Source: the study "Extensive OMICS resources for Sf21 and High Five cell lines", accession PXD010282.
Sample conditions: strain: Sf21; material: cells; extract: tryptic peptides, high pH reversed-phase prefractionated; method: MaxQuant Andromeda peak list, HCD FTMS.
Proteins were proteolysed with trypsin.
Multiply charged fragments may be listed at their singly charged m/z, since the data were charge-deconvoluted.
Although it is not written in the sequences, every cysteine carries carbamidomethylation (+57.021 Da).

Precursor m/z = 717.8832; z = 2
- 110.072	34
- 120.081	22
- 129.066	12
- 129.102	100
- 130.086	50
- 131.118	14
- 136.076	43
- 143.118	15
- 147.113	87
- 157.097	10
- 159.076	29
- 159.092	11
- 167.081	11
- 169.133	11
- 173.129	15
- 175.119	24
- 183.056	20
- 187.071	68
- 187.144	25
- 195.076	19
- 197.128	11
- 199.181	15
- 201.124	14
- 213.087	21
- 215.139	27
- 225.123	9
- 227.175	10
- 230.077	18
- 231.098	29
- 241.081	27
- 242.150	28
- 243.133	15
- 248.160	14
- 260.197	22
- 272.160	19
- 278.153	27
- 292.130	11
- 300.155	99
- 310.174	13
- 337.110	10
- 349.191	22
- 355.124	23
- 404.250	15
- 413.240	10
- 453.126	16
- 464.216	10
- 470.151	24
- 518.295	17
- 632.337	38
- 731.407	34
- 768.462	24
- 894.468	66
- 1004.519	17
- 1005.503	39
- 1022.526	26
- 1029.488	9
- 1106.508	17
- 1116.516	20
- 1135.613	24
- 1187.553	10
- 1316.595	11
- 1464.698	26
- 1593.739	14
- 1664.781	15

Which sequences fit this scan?
DAILQYVNNGSIK (confidence 99%)

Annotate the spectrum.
{"y1": 147.113, "y2": 260.197, "y4": 404.250, "y5": 518.295, "y6": 632.337, "y7": 731.407, "y8": 894.468, "y9": 1022.526, "y10": 1135.613, "b2": 187.071, "b3": 300.155, "b4": 413.240, "y1-H2O": 129.102, "y1-NH3": 130.086, "y9-H2O": 1004.519, "y9-NH3": 1005.503, "a2": 159.076, "a3": 272.160, "SI-CO internal": 173.129, "IL-CO internal": 199.181, "SI internal": 201.124, "IL internal": 227.175, "LQ internal": 242.150, "QY internal": 292.130, "immonium Y": 136.076}

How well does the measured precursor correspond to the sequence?
The m/z calculates to 717.8830, so the error is +0.3 ppm.

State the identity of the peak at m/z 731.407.
The m/z 731.407 peak is y7, meaning the last 7 residues (VNNGSIK), charge 1+.

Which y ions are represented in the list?
y1, y2, y4, y5, y6, y7, y8, y9 and y10.